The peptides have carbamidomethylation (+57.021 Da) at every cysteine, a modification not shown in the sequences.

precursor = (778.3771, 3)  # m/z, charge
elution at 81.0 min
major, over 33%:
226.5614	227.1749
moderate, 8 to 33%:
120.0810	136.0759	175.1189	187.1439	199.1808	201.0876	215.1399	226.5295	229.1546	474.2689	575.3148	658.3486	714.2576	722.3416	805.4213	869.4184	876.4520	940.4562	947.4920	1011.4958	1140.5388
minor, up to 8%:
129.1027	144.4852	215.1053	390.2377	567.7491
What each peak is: 175.12 is y_1, 474.27 is y_4, 575.31 is y_5, 722.34 is y_6, 869.42 is y_7, 940.46 is y_8, 1011.50 is y_9, 1140.54 is y_10, 227.17 is b_2, 390.24 is b_3, 658.35 is y_6-CH4SO, 805.42 is y_7-CH4SO, 876.45 is y_8-CH4SO, 947.49 is y_9-CH4SO, 199.18 is a_2, 201.09 is internal AE, 120.08 is Imm-F, 136.08 is Imm-Y
Best match: LLYPTMQSSTAEAAFM(+15.99)TGLER
Probability correct: 99%
Modified residues: oxidation on M16
Mass error: +0.7 ppm
Cleavages seen: 10 of 20
Protein: non-reducing end alpha-L-arabinofuranosidase (FOMPIDRAFT_47951, S8DV44)
Residues: 455-475
Observed mass: 2332.109 Da

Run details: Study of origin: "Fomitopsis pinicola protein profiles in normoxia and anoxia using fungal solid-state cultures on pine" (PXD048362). The sample was sourced from Fomitopsis pinicola. The sample was digested using trypsin. Mass spectrometer: Orbitrap Exploris 480.